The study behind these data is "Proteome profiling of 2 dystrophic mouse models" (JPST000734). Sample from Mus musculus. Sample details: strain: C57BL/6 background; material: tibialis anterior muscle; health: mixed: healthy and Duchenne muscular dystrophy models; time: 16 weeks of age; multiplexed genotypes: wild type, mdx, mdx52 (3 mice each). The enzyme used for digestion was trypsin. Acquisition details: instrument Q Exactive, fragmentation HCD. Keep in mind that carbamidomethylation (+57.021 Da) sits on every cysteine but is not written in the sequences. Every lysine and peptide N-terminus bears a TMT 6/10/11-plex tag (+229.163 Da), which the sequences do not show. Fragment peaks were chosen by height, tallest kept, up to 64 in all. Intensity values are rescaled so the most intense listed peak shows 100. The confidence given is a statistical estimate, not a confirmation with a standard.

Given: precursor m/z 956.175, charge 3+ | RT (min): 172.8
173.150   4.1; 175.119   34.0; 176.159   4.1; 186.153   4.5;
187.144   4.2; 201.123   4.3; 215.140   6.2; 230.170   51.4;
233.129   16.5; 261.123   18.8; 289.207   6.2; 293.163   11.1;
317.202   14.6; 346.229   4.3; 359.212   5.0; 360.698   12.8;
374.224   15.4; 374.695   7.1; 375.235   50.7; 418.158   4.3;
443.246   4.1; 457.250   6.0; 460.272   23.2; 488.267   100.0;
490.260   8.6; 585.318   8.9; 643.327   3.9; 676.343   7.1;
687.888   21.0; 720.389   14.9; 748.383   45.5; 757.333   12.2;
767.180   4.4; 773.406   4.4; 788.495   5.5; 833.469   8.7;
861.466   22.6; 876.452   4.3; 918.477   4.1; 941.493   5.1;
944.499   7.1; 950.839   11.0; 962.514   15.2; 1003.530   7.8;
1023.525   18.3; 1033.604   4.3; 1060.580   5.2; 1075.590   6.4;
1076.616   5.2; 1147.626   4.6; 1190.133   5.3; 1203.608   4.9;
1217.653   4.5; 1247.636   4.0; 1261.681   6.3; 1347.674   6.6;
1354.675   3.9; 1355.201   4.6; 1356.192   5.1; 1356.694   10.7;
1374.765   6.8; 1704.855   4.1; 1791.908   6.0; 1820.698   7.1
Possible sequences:
#1 SGNPYITLSSQDINNKWDTVR [near certain, 99%]
Modified residues: only the fixed ones; Intensity explained: 75%; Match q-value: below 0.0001; Observed mass: 2865.503 Da; Order taken from the database: S9-D12, T19-V20
Annotated peaks:
| m/z | ion |
|---|---|
| 175.12 | y1 |
| 187.14 | IT-CO internal |
| 201.12 | LS internal |
| 215.14 | IT internal |
| 230.17 | tag ion |
| 233.13 | PY-CO internal |
| 261.12 | PY internal |
| 289.21 | a1 |
| 317.20 | b1 |
| 346.23 | a2 |
| 374.22 | b2 |
| 375.24 | y3 |
| 418.16 | SSQD internal |
| 460.27 | a3 |
| 488.27 | b3 |
| 490.26 | y4 |
| 585.32 | b4 |
| 676.34 | y5 |
| 687.89 | y9^2 |
| 720.39 | a5 |
| 748.38 | b5 |
| 773.41 | NKWD internal |
| 833.47 | a6 |
| 861.47 | b6 |
| 944.50 | b7-H2O |
| 962.51 | b7 |
| 1003.53 | y15^2 |
| 1033.60 | y6 |
| 1075.59 | b8 |
| 1147.63 | y7 |
| 1190.13 | y18^2 |
| 1261.68 | y8 |
| 1374.77 | y9 |
| 1791.91 | y13 |